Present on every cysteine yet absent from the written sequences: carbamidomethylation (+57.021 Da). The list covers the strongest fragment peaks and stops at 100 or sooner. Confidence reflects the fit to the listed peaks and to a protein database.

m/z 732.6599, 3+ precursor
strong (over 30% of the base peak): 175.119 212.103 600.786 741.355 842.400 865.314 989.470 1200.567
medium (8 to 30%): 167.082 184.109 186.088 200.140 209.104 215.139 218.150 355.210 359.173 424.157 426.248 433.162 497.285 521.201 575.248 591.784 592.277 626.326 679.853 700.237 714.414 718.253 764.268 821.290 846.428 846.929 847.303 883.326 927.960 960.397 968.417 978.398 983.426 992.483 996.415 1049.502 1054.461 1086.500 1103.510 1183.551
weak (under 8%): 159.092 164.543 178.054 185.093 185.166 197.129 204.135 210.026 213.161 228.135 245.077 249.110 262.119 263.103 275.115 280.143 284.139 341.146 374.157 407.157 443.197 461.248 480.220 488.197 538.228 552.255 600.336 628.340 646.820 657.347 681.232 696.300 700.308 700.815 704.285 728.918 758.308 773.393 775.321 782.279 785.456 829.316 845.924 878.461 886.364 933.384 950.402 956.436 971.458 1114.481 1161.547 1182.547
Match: FN(+0.98)GSGGCTTIPNFTDEAAHAK [0.98]
Modifications: deamidation on N2 | Molecular formula: C93H138N26O34S | Theoretical neutral mass: 2194.9589 Da | Precursor error: -0.5 ppm | Backbone bonds with an ion: 16 of 20 | Species: Chlamydomonas reinhardtii | Precursor neutral mass: 2194.958 Da | Stretches of unproven order: F1-N2, G3-S4, A20-K21
Peaks accounted for: y11 at 1200.567, internal PN at 212.103, y11²⁺ at 600.786, y8 at 842.400, b9-H2O at 865.314, y9 at 989.470, y7 at 741.355, y3 at 355.210, y6 at 626.326, y10 at 1103.510, b10-H2O at 978.398, y11-NH3 at 1183.551, internal PNF at 359.173, y11-NH3²⁺ at 592.277, internal PN-CO at 184.109, y4 at 426.248, y5 at 497.285, a10 at 968.417, b10 at 996.415, b9 at 883.326, internal AH at 209.104, b8-H2O at 764.268, internal PNFTD at 575.248, y2 at 218.150, y2-H2O at 200.140, b6 at 521.201, y11-H2O²⁺ at 591.784, internal TI at 215.139, y11-H2O at 1182.547, b2 at 263.103, b7 at 681.232, y9-H2O at 971.458, internal AAH at 280.143, internal NF at 262.119, internal TI-H2O at 197.129, y10²⁺ at 552.255, internal DE at 245.077, b8 at 782.279, b4 at 407.157

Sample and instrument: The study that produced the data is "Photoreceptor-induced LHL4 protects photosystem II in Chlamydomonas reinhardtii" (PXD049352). Sample from Chlamydomonas reinhardtii. Digest: trypsin. The peptides were measured on Orbitrap Exploris 480.